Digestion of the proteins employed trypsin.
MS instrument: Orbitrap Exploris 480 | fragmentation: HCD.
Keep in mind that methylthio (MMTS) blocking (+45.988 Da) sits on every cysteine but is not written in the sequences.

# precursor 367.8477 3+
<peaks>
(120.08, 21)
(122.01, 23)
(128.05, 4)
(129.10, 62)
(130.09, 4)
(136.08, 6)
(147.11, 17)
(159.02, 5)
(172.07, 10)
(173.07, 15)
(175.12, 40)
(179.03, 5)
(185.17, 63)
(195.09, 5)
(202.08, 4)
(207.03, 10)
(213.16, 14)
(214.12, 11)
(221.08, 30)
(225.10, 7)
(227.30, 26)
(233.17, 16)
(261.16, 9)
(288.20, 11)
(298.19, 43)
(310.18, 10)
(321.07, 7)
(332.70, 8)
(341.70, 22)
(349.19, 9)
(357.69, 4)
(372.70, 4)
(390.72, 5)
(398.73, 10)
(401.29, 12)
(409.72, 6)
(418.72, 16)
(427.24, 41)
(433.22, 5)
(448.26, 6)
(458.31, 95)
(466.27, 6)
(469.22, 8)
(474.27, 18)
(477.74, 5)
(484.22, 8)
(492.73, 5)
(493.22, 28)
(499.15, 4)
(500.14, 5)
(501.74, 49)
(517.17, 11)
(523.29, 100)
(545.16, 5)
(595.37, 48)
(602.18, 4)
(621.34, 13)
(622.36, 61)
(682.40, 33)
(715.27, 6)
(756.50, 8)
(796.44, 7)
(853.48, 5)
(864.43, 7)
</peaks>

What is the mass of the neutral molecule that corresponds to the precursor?
First m/z − 1.00728, then × 3: 1100.521 Da.

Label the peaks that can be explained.
175.12 -> y1 +R, 288.20 -> y2 +I, 401.29 -> y3 +L, 458.31 -> y4 +G, 595.37 -> y5 +H, 298.19 -> y5^2+, 682.40 -> y6 +S, 341.70 -> y6^2+, 796.44 -> y7 +N, 398.73 -> y7^2+, 427.24 -> y8^2+ +G, 501.74 -> y9^2+ +C, 332.70 -> y6-H2O^2+, 418.72 -> y8-NH3^2+, 492.73 -> y9-H2O^2+, 493.22 -> y9-NH3^2+, 221.08 -> a2, 172.07 -> internal-GN, 179.03 -> internal-CG-CO, 195.09 -> internal-HG, 202.08 -> internal-NS, 207.03 -> internal-CG, 225.10 -> internal-SH, 321.07 -> internal-CGN

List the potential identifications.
{"VCGNSHGLIR": "near certain, 99%"}

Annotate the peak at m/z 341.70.
The peak at m/z 341.70 comes from y6^2+, that is, the last 6 residues (SHGLIR), charge 2+.